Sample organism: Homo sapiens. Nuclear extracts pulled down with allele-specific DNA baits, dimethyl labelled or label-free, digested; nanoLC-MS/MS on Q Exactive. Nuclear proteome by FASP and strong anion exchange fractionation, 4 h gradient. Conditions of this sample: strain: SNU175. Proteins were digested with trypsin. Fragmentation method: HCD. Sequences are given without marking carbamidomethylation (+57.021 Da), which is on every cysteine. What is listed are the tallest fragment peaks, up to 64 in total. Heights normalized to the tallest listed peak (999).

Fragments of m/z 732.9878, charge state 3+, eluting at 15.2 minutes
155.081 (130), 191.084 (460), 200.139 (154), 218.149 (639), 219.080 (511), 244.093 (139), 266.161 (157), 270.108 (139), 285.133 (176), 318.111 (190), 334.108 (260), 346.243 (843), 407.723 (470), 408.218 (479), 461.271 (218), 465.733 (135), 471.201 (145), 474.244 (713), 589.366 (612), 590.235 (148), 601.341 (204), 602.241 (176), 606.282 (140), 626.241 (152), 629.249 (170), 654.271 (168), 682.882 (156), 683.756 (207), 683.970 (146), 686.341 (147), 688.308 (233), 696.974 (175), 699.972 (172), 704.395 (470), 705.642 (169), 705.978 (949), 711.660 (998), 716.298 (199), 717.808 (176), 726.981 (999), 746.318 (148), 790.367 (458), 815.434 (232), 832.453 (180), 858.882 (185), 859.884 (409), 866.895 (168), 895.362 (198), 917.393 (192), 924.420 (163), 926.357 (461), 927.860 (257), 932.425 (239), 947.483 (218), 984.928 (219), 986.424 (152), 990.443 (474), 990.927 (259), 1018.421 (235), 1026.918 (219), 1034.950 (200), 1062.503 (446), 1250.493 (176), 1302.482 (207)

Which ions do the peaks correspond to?
y2 (218.149) | y3 (346.243) | y4 (461.271) | y5 (589.366) | y6 (704.395) | y7 (832.453) | y8 (947.483) | y8++ (474.244) | y9 (1062.503) | y13++ (790.367) | y14++ (858.882) | y15++ (932.425) | b2 (219.080) | b3 (334.108) | b6 (746.318) | b10 (1250.493) | b15++ (926.357) | y2-H2O (200.139) | y7-NH3 (815.434) | y7-H2O++ (407.723) | y7-NH3++ (408.218) | y8-NH3++ (465.733) | y12-NH3++ (717.808) | b2-CH4SO (155.081) | b3-CH4SO (270.108) | a2 (191.084) | prec-CH4SO+++ (711.660) | prec-H2O+++ (726.981) | DQ internal (244.093) | HK internal (266.161) | FH internal (285.133) | ADFH internal (471.201)

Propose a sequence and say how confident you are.
M[+15.9949]ADFHKEEMDDQDKDKAK
Reliability: very strong

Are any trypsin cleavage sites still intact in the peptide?
Missed sites: 3, after K6, K14 and K16.

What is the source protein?
Thyroid hormone receptor-associated protein 3 (THRAP3, Q9Y2W1), residues 422 to 439.